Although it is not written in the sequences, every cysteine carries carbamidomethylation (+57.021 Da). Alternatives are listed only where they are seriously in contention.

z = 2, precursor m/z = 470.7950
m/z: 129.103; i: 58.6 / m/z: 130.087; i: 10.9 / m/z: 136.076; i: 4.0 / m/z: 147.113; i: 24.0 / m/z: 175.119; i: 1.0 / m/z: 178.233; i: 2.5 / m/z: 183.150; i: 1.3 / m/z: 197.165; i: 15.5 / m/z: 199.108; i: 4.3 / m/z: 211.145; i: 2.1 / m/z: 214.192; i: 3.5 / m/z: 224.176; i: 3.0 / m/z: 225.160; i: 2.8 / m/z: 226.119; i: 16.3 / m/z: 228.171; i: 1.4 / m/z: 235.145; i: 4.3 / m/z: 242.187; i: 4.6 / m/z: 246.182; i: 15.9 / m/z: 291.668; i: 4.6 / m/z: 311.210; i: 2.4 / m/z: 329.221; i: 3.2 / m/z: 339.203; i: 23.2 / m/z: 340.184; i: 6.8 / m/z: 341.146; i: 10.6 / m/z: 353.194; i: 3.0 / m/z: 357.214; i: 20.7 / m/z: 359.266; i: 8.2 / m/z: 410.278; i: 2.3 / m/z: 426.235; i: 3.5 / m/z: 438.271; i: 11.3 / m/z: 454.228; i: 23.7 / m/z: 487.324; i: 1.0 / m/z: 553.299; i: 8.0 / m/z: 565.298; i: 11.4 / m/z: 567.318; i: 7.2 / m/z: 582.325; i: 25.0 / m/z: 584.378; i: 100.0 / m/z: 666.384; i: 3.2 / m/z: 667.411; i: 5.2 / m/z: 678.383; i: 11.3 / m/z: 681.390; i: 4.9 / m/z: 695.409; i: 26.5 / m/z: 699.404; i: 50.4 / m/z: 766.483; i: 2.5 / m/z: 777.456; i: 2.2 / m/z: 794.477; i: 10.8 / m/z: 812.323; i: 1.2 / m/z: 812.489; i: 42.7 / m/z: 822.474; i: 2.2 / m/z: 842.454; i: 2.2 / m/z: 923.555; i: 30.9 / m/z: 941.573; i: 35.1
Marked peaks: y_1 at 147.113, y_2 at 246.182, y_3 at 359.266, y_4 at 487.324, y_5 at 584.378, y_6 at 699.404, y_7 at 812.489, b_2 at 242.187, b_3 at 357.214, b_5 at 582.325, b_5(2+) at 291.668, b_6 at 695.409, b_7 at 794.477, y_1-H2O at 129.103, y_1-NH3 at 130.087, y_2-H2O at 228.171, y_6-H2O at 681.390, b_2-H2O at 224.176, b_2-NH3 at 225.160, b_3-H2O at 339.203, b_3-NH3 at 340.184, b_5-NH3 at 565.298, b_6-NH3 at 678.383, b_7-NH3 at 777.456, a_2 at 214.192, a_3 at 329.221, a_6 at 667.411, a_7 at 766.483, internal PQ at 226.119, internal DPQ at 341.146, internal PQIV at 438.271, internal IDPQ at 454.228
Peptide: KIDPQIVK 0.99
Elemental formula: C43H77N11O12 | Calculated mass: 939.5753 Da | Precursor mass error: +0.1 ppm | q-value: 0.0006 | Protein: Large ribosomal subunit protein mL40 (LOC113504897, A0A7E5WSC2) | Taxon: Trichoplusia ni | Order taken from the database: none

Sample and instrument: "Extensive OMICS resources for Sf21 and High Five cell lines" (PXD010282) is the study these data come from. The study covers Spodoptera frugiperda and Trichoplusia ni. The proteins underwent trypsin digestion. Where isotope peaks gave a fragment's charge, it was converted to its singly charged m/z.